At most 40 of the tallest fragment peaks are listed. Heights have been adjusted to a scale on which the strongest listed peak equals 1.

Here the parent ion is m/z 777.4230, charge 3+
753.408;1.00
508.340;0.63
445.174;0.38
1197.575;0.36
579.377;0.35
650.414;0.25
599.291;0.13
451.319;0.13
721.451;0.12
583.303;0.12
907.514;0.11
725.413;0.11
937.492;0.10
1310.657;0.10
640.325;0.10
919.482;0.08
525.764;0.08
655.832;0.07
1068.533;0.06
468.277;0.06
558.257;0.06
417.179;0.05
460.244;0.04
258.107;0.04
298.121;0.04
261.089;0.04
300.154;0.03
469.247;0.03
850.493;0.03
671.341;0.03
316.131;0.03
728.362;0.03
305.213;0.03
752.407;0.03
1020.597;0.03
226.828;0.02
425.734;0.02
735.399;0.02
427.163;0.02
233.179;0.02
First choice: [TMTpro]-YN[Deamidated]GIPSMEILGEAAAGK[TMTpro] 99%
Modified residues: a TMTpro tag on the N-terminus, deamidation on N2 and a TMTpro tag on K17
Chemical formula: C91[13C]14H170N20[15N]4O32S
Theoretical neutral mass: 2329.2485 Da
Precursor mass error: -0.6 ppm
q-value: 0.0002
Measured neutral mass: 2329.247 Da
Assigned peaks: int. GEA (258.107) | int. ME (261.089) | int. PSM-18 (298.121) | int. LGE (300.154) | whole tag (305.213) | int. PSM (316.131) | int. PSME (445.174) | y1 (451.319) | b1 (468.277) | y2 (508.340) | int. PSMEI (558.257) | y3 (579.377) | b2 (583.303) | b3 (640.325) | y4 (650.414) | int. PSMEIL (671.341) | y5 (721.451) | a4 (725.413) | b4-18 (735.399) | b4 (753.408) | y6 (850.493) | y7 (907.514) | b6-18 (919.482) | b6 (937.492) | y8 (1020.597) | b7 (1068.533) | b8 (1197.575) | b9 (1310.657)

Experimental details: Enzyme used for proteolysis: trypsin. Mass spectrometer used: Orbitrap Fusion Lumos.